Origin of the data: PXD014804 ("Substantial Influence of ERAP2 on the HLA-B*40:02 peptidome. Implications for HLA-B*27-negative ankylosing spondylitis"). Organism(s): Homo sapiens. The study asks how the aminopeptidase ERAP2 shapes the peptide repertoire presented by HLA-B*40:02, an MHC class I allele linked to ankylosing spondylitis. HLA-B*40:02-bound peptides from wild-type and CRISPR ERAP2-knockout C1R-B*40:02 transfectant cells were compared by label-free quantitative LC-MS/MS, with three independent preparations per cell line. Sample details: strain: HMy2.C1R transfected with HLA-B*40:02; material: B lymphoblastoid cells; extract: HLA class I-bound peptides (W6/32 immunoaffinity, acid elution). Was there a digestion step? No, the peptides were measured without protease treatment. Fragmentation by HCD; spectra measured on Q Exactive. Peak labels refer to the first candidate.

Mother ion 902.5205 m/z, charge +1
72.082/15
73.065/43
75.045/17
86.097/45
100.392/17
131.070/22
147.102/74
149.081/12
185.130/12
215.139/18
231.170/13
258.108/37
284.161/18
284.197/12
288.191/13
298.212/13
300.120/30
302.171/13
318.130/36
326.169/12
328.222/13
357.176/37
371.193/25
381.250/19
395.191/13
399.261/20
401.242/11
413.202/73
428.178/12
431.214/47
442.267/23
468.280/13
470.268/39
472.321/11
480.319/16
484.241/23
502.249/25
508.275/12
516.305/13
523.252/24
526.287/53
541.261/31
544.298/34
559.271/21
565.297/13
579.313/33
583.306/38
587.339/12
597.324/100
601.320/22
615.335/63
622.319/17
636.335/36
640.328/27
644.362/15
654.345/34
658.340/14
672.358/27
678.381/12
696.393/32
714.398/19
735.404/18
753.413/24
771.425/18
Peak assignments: y3 at 288.191, b3 at 318.130, b4 at 431.214, b5 at 544.298, b6 at 615.335, b7 at 714.398, b8 at 771.425, b4-H2O at 413.202, b5-H2O at 526.287, b6-H2O at 597.324, b7-H2O at 696.393, b8-H2O at 753.413, a5 at 516.305, a6 at 587.339, internal LAV at 284.197, internal ILA at 298.212, internal TIL at 328.222, internal TILA at 399.261, immonium V at 72.082, immonium L/I at 86.097
Hits:
- SETILAVGL (prob. 99%)
Intensity explained: 40%
Bond coverage: 6 of 8